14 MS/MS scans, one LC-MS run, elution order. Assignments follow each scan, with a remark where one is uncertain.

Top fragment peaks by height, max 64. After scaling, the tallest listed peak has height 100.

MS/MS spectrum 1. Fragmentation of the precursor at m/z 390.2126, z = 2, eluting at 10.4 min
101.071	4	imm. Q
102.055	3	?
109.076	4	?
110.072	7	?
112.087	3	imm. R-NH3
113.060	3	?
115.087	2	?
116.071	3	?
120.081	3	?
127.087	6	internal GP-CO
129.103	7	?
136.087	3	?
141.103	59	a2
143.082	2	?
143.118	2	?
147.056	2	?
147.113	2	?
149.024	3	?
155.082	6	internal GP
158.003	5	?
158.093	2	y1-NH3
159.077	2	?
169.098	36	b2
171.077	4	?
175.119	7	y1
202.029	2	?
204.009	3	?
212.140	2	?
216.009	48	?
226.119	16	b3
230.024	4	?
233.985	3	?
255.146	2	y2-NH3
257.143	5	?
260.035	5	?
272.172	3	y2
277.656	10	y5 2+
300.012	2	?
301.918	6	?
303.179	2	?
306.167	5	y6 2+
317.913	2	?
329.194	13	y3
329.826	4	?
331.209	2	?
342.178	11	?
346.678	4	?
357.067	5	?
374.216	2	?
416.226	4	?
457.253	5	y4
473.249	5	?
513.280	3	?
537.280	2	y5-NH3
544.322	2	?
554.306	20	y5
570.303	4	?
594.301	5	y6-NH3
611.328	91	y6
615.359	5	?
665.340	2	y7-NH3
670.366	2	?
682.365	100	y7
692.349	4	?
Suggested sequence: PAGPQGPR
Probability: 99%
Theoretical neutral mass: 778.4086 Da
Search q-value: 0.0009

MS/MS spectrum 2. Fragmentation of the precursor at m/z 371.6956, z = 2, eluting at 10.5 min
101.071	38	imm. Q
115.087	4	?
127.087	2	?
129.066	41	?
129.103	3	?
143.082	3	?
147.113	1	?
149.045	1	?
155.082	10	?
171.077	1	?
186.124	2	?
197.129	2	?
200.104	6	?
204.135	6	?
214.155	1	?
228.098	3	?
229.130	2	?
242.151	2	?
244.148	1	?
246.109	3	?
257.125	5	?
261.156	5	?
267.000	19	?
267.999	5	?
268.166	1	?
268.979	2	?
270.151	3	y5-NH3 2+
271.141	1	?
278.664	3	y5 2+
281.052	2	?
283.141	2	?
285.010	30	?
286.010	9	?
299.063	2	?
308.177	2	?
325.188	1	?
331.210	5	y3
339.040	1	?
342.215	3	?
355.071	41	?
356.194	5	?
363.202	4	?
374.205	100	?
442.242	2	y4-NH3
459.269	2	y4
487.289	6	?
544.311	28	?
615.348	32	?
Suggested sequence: EGPQGVR
Probability: 55%

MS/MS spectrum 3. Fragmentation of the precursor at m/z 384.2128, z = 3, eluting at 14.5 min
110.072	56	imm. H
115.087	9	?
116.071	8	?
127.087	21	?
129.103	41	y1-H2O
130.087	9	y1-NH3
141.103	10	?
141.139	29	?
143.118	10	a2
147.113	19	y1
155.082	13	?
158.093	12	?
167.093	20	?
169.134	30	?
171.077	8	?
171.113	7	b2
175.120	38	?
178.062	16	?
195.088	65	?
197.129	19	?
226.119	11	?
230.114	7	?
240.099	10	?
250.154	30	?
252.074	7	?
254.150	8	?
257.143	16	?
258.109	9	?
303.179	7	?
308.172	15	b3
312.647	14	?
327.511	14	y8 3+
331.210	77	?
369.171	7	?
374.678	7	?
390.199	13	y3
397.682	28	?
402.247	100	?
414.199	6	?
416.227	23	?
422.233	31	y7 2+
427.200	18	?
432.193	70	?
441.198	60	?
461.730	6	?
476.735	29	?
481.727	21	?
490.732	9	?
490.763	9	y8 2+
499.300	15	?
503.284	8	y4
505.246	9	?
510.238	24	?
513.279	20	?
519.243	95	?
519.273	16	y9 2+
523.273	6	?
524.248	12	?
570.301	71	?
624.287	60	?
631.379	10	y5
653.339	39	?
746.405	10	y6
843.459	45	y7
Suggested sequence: LGHPDKLNQ[Deamidated]K
Probability: 90%
Runners-up: LGHPDKLN[Deamidated]QK (confidence 10%)
Theoretical neutral mass: 1149.6142 Da
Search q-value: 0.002

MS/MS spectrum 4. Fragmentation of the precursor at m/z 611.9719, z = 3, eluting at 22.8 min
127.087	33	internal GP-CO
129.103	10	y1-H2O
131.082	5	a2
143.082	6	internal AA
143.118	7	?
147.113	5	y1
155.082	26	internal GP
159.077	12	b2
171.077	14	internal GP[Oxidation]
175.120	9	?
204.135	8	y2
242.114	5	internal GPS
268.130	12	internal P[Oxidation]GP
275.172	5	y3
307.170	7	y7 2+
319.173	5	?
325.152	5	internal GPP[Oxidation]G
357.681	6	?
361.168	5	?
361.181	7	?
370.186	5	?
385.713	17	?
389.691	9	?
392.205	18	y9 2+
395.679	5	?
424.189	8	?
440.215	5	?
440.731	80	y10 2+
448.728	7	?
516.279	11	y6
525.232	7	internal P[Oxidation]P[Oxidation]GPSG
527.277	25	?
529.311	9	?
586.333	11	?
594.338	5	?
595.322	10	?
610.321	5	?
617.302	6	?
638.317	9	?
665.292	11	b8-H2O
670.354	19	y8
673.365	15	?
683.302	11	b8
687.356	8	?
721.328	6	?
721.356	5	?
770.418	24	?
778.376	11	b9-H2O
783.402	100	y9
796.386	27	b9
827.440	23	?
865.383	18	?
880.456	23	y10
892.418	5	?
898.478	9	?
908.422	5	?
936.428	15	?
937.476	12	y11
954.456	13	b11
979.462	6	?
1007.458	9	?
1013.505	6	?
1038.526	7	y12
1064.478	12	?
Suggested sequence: TGP[Oxidation]P[Oxidation]GPSGITGPP[Oxidation]GPP[Oxidation]GAAGK
Probability: 45%
Runners-up: TGPP[Oxidation]GP[Oxidation]SGITGPP[Oxidation]GPP[Oxidation]GAAGK (confidence 25%)

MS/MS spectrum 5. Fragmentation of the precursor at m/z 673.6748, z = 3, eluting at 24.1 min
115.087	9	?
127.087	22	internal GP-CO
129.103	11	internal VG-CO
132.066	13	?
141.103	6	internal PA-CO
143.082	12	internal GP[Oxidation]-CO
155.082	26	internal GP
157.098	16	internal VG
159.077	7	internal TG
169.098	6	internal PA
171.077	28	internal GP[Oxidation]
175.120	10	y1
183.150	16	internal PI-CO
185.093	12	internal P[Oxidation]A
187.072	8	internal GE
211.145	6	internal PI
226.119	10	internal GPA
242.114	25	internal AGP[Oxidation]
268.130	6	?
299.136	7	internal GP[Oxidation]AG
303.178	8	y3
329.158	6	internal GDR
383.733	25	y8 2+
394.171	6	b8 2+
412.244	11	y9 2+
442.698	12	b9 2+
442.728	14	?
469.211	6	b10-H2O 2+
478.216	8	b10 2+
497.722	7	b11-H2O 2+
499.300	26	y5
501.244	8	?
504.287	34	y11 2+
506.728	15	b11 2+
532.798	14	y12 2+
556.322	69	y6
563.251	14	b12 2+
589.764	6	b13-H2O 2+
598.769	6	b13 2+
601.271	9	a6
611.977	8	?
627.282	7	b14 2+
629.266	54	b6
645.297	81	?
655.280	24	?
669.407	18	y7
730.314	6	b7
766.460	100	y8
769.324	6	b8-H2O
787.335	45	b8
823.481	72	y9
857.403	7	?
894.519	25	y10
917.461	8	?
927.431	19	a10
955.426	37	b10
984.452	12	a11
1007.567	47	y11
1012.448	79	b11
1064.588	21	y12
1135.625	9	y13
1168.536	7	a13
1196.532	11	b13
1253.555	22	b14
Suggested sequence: NGDRGETGPAGP[Oxidation]AGPIGPVGAR
Probability: 90%
Theoretical neutral mass: 2017.9930 Da
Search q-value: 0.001

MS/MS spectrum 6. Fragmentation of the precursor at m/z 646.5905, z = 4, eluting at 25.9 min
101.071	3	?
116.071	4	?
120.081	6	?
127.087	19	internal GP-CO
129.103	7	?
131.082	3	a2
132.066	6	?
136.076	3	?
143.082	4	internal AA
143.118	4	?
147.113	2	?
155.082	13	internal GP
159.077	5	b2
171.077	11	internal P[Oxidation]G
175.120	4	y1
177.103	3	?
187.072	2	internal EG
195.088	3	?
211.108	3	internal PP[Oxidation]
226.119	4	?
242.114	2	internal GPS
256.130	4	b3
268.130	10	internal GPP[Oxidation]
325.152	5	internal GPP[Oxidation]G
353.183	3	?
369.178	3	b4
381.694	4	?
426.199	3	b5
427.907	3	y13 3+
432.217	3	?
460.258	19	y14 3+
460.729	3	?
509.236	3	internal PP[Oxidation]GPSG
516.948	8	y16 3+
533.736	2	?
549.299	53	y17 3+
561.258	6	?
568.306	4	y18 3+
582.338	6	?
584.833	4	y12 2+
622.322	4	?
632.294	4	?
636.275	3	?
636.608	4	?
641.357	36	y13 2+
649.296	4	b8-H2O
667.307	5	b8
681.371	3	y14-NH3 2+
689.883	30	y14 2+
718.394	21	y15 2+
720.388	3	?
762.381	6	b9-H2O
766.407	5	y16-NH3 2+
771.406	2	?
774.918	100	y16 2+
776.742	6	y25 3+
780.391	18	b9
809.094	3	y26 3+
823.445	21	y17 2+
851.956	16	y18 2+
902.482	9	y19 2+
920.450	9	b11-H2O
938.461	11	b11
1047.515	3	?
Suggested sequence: TGPP[Oxidation]GPSGITGPP[Oxidation]GPP[Oxidation]GAAGKEGLRGPR
Probability: 70%

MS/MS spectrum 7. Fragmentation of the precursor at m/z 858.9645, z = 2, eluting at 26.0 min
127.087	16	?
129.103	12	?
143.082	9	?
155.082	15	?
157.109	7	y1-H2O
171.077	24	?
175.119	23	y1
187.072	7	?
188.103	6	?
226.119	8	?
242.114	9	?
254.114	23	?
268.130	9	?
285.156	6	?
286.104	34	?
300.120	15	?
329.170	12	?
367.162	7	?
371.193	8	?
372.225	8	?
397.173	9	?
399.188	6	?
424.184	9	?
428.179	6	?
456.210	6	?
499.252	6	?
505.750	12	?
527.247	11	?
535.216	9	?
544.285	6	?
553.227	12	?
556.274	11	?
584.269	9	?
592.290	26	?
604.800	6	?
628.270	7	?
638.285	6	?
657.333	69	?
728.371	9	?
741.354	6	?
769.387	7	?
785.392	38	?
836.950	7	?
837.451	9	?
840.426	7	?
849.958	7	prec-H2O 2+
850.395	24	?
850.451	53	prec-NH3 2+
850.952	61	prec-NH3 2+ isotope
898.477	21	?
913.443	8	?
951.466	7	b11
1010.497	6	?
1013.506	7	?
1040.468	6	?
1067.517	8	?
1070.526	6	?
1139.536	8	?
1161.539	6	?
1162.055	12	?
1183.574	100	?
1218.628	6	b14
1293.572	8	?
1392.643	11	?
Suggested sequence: RGETGPAGPAGPIGPVGAR
Probability: 60%

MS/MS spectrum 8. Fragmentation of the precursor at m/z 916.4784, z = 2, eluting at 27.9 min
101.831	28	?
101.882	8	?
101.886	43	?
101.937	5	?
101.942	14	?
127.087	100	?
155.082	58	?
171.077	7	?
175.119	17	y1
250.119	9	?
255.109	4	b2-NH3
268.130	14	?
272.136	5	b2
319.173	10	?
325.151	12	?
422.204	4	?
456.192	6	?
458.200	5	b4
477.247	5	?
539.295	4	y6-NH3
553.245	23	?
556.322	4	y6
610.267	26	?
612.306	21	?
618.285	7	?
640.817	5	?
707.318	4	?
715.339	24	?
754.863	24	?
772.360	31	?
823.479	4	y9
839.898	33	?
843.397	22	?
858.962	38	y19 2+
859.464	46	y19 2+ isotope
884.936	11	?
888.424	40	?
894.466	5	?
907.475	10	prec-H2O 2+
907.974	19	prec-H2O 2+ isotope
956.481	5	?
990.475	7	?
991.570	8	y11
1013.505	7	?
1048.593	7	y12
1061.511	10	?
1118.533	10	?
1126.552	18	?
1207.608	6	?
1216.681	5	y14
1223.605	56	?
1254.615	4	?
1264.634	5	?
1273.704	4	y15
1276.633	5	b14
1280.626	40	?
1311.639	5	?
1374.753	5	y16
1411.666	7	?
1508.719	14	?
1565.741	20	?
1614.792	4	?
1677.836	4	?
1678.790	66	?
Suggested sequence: DRGETGPAGPAGPIGPVGAR
Probability: 90%
Theoretical neutral mass: 1830.9337 Da
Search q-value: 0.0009

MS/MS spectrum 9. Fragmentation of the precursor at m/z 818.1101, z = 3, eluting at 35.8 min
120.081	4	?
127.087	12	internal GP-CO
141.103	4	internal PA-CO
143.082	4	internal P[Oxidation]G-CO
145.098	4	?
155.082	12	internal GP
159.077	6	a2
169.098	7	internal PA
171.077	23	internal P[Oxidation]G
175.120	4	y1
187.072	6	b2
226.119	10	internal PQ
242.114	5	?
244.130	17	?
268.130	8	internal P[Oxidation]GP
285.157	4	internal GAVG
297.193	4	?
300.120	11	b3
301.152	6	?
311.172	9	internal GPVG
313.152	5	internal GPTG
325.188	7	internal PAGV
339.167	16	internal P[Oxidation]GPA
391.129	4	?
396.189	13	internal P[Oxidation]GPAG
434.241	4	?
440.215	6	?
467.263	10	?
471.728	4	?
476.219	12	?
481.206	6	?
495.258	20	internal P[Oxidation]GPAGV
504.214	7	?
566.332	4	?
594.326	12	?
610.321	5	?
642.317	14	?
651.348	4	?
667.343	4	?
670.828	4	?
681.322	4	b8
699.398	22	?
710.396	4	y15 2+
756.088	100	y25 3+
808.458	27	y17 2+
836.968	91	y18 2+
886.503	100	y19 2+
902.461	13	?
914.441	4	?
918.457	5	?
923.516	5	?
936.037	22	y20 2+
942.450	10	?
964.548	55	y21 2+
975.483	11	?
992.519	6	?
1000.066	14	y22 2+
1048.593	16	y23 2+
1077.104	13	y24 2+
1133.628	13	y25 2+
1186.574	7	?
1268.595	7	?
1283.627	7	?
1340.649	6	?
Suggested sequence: GEP[Oxidation]GPAGVVGPVGAVGPRGPTGPQGIR
Probability: 40%

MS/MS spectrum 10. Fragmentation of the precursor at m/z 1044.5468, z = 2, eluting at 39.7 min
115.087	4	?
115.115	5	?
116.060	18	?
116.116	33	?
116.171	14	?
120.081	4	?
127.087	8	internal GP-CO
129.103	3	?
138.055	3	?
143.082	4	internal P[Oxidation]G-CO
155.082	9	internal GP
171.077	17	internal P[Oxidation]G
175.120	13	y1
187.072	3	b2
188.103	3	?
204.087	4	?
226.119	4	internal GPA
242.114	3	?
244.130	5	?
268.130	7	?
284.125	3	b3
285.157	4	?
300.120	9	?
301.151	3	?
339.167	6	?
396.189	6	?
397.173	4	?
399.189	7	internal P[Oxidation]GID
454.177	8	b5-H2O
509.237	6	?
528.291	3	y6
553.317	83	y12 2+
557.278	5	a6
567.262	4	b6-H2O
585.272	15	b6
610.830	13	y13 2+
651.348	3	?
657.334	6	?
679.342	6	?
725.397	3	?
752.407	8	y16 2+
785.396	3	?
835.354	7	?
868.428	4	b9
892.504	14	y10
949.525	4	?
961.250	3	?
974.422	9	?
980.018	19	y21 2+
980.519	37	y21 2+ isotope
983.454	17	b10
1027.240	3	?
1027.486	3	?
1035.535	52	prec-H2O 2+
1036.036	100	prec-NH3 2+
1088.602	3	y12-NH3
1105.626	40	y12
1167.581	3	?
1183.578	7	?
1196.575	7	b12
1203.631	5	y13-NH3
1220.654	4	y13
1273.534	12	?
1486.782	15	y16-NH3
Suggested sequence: EGPMGLP[Oxidation]GIDGRPGPIGPAGAR
Probability: 40%

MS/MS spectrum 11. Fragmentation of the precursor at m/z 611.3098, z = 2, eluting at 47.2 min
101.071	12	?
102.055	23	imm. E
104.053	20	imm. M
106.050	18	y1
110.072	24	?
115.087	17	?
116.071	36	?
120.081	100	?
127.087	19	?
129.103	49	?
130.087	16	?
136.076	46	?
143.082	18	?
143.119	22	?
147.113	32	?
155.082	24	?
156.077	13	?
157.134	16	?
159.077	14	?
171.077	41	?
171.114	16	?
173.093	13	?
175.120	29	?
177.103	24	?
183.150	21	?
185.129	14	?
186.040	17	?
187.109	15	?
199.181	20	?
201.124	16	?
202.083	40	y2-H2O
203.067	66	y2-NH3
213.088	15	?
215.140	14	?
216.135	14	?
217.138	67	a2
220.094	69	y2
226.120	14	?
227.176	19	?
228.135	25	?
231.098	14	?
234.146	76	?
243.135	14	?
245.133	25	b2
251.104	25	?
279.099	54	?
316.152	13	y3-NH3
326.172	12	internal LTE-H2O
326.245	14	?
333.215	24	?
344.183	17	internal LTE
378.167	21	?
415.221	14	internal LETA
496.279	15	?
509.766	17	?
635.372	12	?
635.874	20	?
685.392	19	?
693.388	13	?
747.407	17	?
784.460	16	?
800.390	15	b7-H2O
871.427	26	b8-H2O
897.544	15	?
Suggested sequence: MLTELETAINS
Probability: 50%

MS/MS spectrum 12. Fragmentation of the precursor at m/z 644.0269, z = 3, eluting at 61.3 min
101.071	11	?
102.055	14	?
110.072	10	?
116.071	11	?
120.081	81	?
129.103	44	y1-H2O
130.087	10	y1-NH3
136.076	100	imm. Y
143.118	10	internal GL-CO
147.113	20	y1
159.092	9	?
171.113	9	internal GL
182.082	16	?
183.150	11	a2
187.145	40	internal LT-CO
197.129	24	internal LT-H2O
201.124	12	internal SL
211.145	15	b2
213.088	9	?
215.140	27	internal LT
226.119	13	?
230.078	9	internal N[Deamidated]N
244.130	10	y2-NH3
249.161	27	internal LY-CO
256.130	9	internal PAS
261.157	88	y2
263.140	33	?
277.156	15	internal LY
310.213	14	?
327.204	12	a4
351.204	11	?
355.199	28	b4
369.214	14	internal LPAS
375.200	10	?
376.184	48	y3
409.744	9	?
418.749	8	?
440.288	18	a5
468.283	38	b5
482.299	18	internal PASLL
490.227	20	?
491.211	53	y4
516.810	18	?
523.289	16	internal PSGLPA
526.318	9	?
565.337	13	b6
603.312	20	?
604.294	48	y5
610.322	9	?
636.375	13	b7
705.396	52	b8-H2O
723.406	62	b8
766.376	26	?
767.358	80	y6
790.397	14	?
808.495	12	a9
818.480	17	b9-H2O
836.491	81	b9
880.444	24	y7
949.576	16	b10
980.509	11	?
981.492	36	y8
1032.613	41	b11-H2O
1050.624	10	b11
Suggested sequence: LPSGLPASLLTLYLDN[Deamidated]NK
Probability: 90%
Runners-up: PLSGLPASLLTLYLDN[Deamidated]NK (confidence 5%)
Theoretical neutral mass: 1929.0459 Da
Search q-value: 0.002
Protein: Lumican (LUM, A0A8C8WNA7)

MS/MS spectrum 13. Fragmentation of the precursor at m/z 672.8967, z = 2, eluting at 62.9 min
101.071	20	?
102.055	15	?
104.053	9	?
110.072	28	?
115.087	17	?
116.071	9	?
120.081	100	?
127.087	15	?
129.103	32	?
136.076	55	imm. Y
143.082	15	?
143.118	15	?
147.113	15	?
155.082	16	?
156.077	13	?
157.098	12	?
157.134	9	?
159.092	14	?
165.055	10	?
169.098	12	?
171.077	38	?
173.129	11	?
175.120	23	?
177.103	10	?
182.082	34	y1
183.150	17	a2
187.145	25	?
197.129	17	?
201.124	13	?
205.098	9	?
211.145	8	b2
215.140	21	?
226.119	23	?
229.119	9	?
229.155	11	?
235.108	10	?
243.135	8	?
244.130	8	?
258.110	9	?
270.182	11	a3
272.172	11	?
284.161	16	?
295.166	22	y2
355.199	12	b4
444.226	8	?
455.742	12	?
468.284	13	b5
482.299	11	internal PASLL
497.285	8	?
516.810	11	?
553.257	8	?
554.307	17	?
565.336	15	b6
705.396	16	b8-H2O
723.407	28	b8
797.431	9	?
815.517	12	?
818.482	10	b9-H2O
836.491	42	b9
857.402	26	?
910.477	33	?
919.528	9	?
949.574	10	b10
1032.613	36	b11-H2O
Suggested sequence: LPSGLPASLLTLY
Probability: 99%
Theoretical neutral mass: 1343.7701 Da
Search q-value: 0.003
Protein: Lumican (LUM, A0A8C8WNA7)

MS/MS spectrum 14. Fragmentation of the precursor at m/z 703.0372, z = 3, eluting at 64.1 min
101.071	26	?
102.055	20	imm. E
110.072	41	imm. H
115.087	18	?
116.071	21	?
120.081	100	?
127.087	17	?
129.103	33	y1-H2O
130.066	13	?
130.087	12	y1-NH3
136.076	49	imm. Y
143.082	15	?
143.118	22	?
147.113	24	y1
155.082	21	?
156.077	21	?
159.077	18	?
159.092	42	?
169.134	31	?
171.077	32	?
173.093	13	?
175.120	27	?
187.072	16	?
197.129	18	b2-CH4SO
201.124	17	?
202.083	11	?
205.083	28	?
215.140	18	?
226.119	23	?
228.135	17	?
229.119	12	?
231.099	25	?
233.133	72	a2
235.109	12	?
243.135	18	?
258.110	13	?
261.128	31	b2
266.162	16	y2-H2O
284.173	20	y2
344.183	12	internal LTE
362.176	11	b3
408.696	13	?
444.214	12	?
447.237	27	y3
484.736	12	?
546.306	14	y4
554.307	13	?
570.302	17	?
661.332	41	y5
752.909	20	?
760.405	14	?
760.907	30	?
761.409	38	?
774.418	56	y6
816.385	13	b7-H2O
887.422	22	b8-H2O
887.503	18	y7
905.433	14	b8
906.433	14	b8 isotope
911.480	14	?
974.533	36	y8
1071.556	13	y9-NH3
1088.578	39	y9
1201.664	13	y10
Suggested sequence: M[Oxidation]LTELETAINSLIDVYHK picked at isotope +1
Probability: 99%
Theoretical neutral mass: 2105.0715 Da
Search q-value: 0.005

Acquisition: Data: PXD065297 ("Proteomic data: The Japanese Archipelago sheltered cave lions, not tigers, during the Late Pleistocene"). Large felid subfossils from the Japanese Archipelago, long assumed to be tigers, were examined by ancient DNA, palaeoproteomics and radiocarbon dating to resolve their identity. Palaeoproteomics checked ancient bone peptides for lion- or tiger-diagnostic variants, using reference proteomes generated from bones of a modern museum lion and tiger; these runs are the modern reference specimens. Sample details: organism: Panthera tigris; material: bone; setting: modern museum specimen; extract: ammonium bicarbonate extraction, trypsin digestion. Digestion: trypsin. Acquisition: HCD on Orbitrap Exploris 480.